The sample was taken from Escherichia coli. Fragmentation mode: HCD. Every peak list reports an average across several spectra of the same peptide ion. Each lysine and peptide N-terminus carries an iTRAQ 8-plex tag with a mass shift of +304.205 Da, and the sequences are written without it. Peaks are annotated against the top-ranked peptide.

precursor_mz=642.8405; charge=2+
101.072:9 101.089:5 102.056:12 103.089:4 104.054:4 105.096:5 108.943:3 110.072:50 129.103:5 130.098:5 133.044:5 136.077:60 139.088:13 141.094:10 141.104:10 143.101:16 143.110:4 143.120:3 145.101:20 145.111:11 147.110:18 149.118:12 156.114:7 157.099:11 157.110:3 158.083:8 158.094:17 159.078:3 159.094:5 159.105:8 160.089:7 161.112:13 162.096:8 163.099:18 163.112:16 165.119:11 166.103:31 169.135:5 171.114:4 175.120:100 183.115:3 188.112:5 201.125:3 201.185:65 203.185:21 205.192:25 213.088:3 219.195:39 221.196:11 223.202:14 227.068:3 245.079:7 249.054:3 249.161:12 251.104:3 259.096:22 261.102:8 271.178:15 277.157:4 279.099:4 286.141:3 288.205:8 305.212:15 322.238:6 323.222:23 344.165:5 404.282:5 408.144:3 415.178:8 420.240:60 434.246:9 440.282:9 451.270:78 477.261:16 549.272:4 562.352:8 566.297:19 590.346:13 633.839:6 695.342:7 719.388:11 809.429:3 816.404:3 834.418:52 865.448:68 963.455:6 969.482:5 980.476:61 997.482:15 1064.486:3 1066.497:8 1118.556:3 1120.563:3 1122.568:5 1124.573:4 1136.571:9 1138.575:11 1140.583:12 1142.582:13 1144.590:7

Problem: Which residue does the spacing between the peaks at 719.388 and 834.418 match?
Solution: They sit 115.030 apart, and that matches aspartate (D) (residue mass 115.027).

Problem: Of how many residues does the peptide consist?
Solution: 8 amino acid residues.

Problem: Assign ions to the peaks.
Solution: 175.120 [y1]; 451.270 [y3]; 865.448 [y7]; 136.077 [Imm-Y]; 420.240 [b1]; 834.418 [b5]; 566.297 [y4]; 158.094 [y1-NH3]; 477.261 [b2]; 305.212 [cleaved tag]; 271.178 [y2-NH3]; 997.482 [b6]; 590.346 [b3]; 102.056 [Imm-E]; 719.388 [b4]; 434.246 [y3-NH3]; 562.352 [a3]; 288.205 [y2]; 415.178 [int(GLED)]; 695.342 [y5]; 633.839 [prec-H2O 2+]; 969.482 [a6]; 159.094 [y1-NH3 M+1]; 549.272 [y4-NH3]; 157.110 [y1-H2O]; 816.404 [b5-H2O]; 408.144 [int(EDY)]

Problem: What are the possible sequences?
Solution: DGLEDYIR
Confidence: very high

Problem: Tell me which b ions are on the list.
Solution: b1, b2, b3, b4, b5 and b6.

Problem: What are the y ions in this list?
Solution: y1, y2, y3, y4, y5 and y7.

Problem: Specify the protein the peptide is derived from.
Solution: Glycerol kinase (glpK, P0A6F3), residues 119 to 126.

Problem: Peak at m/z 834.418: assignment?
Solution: That peak, m/z 834.418, is b5: the first 5 residues (DGLED), charge 1+.